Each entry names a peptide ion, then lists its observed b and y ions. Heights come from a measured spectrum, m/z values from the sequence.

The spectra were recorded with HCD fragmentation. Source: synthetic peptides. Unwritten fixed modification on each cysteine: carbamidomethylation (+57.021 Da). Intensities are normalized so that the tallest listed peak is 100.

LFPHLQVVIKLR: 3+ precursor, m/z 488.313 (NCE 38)
{175.119, 92.0} <y1> / {261.160, 16.0} <b2> /
{288.203, 37.0} <y2> / {314.729, 5.0} <y5++> /
{416.298, 45.0} <y3> / {484.834, 17.0} <y8++> /
{529.382, 88.0} <y4> / {553.364, 62.0} <y9++> /
{601.890, 24.0} <y10++> / {628.450, 44.0} <y5> /
{675.424, 6.0} <y11++> / {727.519, 49.0} <y6> /
{736.414, 9.0} <b6> / {835.482, 7.0} <b7> /
{855.577, 87.0} <y7> / {968.661, 100.0} <y8> /
{1105.720, 6.0} <y9>

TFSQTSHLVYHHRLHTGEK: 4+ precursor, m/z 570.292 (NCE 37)
{147.113, 100.0} <y1> / {249.123, 55.0} <b2> /
{333.177, 42.0} <y3> / {434.225, 70.0} <y4> /
{489.267, 35.0} <y8++> / {542.959, 15.0} <y13+++> /
{557.797, 16.0} <y9++> / {571.283, 19.0} <y5> /
{639.329, 51.0} <y10++> / {677.349, 60.0} <y17+++> /
{684.367, 15.0} <y6> / {688.863, 47.0} <y11++> /
{745.405, 87.0} <y12++> / {813.934, 70.0} <y13++> /
{840.469, 19.0} <y7> / {857.450, 59.0} <y14++> /
{907.974, 100.0} <y15++> / {977.528, 56.0} <y8> /
{1114.586, 36.0} <y9> / {1277.650, 33.0} <y10> /
{1376.718, 36.0} <y11>

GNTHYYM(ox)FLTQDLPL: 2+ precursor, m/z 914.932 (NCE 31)
{229.155, 100.0} <y2> / {342.239, 3.0} <y3> /
{410.178, 4.0} <b4> / {515.708, 4.0} <b8++> /
{572.250, 2.0} <b9++> / {573.242, 8.0} <b5> /
{622.774, 5.0} <b10++> / {736.305, 7.0} <b6> /
{744.317, 3.0} <b12++> / {883.340, 9.0} <b7> /
{1030.409, 11.0} <b8> / {1143.493, 14.0} <b9> /
{1244.541, 3.0} <b10> / {1372.599, 1.0} <b11> /
{1487.626, 9.0} <b12> / {1600.710, 6.0} <b13>

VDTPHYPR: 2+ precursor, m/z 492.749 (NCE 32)
{175.119, 7.0} <y1> / {215.103, 48.0} <b2> /
{272.172, 29.0} <y2> / {286.651, 76.0} <y4++> /
{316.150, 9.0} <b3> / {335.177, 100.0} <y5++> /
{385.701, 28.0} <y6++> / {435.235, 46.0} <y3> /
{443.214, 17.0} <y7++> / {550.262, 5.0} <b5> /
{572.294, 36.0} <y4> / {669.347, 94.0} <y5> /
{713.325, 2.0} <b6> / {770.394, 25.0} <y6> /
{885.421, 25.0} <y7>

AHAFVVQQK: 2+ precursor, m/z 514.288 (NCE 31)
{147.113, 8.0} <y1> / {209.103, 100.0} <b2> /
{275.171, 10.0} <y2> / {280.140, 32.0} <b3> /
{313.176, 1.0} <b6++> / {403.230, 9.0} <y3> /
{427.209, 9.0} <b4> / {478.769, 31.0} <y8++> /
{502.298, 15.0} <y4> / {526.277, 15.0} <b5> /
{601.367, 10.0} <y5> / {625.346, 11.0} <b6> /
{748.435, 25.0} <y6> / {753.404, 5.0} <b7> /
{819.472, 56.0} <y7> / {881.463, 1.0} <b8>

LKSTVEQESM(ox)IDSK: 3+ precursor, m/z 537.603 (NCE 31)
{147.113, 20.0} <y1> / {234.145, 74.0} <y2> /
{242.186, 26.0} <b2> / {329.692, 13.0} <b6++> /
{348.665, 19.0} <y6++> / {349.172, 50.0} <y3> /
{393.721, 8.0} <b7++> / {413.187, 2.0} <y7++> /
{430.266, 10.0} <b4> / {462.256, 33.0} <y4> /
{477.216, 5.0} <y8++> / {501.759, 2.0} <b9++> /
{529.334, 30.0} <b5> / {575.276, 2.0} <b10++> /
{609.291, 30.0} <y5> / {658.377, 30.0} <b6> /
{696.323, 100.0} <y6> / {749.359, 9.0} <y13++> /
{786.436, 15.0} <b7> / {825.366, 61.0} <y7> /
{915.478, 5.0} <b8> / {953.424, 14.0} <y8> /
{1082.467, 6.0} <y9> / {1149.546, 2.0} <b10> /
{1181.535, 2.0} <y10>

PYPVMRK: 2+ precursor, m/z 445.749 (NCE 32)
{147.113, 2.0} <y1> / {261.123, 13.0} <b2> /
{315.691, 22.0} <y5++> / {397.223, 3.0} <y6++> /
{434.254, 6.0} <y3> / {533.323, 7.0} <y4> /
{630.376, 100.0} <y5> / {793.439, 8.0} <y6>

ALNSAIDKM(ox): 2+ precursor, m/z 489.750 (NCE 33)
{166.053, 24.0} <y1> / {185.128, 79.0} <b2> /
{261.633, 1.0} <y4++> / {294.148, 77.0} <y2> /
{297.152, 4.0} <y5++> / {299.171, 18.0} <b3> /
{340.668, 1.0} <y6++> / {386.203, 21.0} <b4> /
{397.689, 2.0} <y7++> / {409.175, 100.0} <y3> /
{454.231, 1.0} <y8++> / {457.241, 5.0} <b5> /
{522.259, 80.0} <y4> / {593.296, 51.0} <y5> /
{680.328, 54.0} <y6> / {794.371, 71.0} <y7> /
{907.455, 2.0} <y8>

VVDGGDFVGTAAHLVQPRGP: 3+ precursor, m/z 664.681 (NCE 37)
{116.071, 7.0} <y1> / {199.144, 38.0} <b2> /
{426.246, 61.0} <y4> / {452.262, 12.0} <y8++> /
{523.299, 9.0} <y10++> / {554.305, 48.0} <y5> /
{573.823, 6.0} <y11++> / {602.333, 36.0} <y12++> /
{651.867, 18.0} <y13++> / {653.373, 56.0} <y6> /
{725.402, 19.0} <y14++> / {766.457, 55.0} <y7> /
{811.426, 5.0} <y16++> / {839.937, 19.0} <y17++> /
{897.450, 38.0} <y18++> / {903.516, 61.0} <y8> /
{974.553, 42.0} <y9> / {1045.590, 34.0} <y10> /
{1146.638, 20.0} <y11> / {1203.659, 100.0} <y12> /
{1302.728, 18.0} <y13>

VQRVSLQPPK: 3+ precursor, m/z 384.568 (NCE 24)
{147.113, 6.0} <y1> / {171.113, 3.0} <y3++> /
{192.621, 2.0} <b3++> / {228.134, 3.0} <b2> /
{242.156, 3.0} <b4++> / {244.166, 17.0} <y2> /
{285.672, 5.0} <b5++> / {341.218, 75.0} <y3> /
{342.214, 13.0} <b6++> / {384.235, 6.0} <b3> /
{406.243, 5.0} <b7++> / {454.769, 3.0} <b8++> /
{462.785, 22.0} <y8++> / {469.277, 4.0} <y4> /
{483.304, 2.0} <b4> / {526.814, 100.0} <y9++> /
{570.336, 14.0} <b5> / {582.361, 4.0} <y5> /
{669.393, 7.0} <y6> / {683.420, 19.0} <b6> /
{811.478, 5.0} <b7>

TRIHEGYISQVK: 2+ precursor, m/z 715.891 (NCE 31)
{147.113, 60.2} <y1> / {246.181, 42.8} <y2> /
{258.156, 7.1} <b2> / {347.685, 8.2} <b6++> /
{371.240, 10.2} <b3> / {374.240, 8.2} <y3> /
{429.217, 45.9} <b7++> / {461.272, 34.7} <y4> /
{485.759, 37.7} <b8++> / {508.299, 22.4} <b4> /
{529.275, 34.7} <b9++> / {574.356, 8.2} <y5> /
{593.304, 100.0} <b10++> / {637.342, 19.4} <b5> /
{642.838, 46.9} <b11++> / {794.441, 19.4} <y7> /
{857.426, 35.7} <b7> / {923.483, 12.2} <y8> /
{970.510, 37.7} <b8> / {1057.542, 28.6} <b9> /
{1185.601, 54.1} <b10> / {1284.670, 27.5} <b11>

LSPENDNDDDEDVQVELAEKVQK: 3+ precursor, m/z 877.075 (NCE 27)
{147.113, 14.3} <y1> / {201.123, 23.8} <b2> /
{275.171, 14.3} <y2> / {374.240, 19.1} <y3> /
{408.253, 14.3} <y7++> / {472.774, 14.3} <y8++> /
{502.335, 23.8} <y4> / {522.308, 23.8} <y9++> /
{586.338, 14.3} <y10++> / {631.377, 23.8} <y5> /
{635.872, 14.3} <y11++> / {693.385, 9.5} <y12++> /
{702.414, 57.2} <y6> / {757.907, 9.5} <y13++> /
{815.499, 57.2} <y7> / {872.934, 23.8} <y15++> /
{930.447, 19.1} <y16++> / {944.541, 100.0} <y8> /
{987.469, 38.1} <y17++> / {1043.609, 66.7} <y9> /
{1044.982, 28.6} <y18++> / {1102.004, 76.2} <y19++> /
{1166.525, 28.6} <y20++> / {1171.668, 33.3} <y10> /
{1215.051, 52.4} <y21++> / {1270.737, 4.8} <y11> /
{1359.482, 9.5} <b12> / {1385.763, 4.8} <y12>